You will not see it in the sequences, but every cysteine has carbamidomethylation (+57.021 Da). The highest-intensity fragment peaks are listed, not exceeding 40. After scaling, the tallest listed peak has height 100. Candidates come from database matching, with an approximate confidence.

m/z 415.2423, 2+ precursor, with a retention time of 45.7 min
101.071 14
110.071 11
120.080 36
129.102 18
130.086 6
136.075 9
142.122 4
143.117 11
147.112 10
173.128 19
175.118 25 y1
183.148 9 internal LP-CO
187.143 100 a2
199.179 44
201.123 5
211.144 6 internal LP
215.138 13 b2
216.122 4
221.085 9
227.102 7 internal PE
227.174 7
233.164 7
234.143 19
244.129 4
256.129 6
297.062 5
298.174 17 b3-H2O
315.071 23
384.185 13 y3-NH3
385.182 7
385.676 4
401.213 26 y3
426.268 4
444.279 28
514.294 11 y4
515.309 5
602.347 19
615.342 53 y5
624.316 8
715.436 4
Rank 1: TLTLPER
Probability: 0.95
Elemental formula: C36H64N10O12
Monoisotopic mass: 828.4705 Da
Mass error: -0.6 ppm
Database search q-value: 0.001

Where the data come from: Protease for the digest: trypsin. The spectra come from Q Exactive, and fragmentation was by HCD.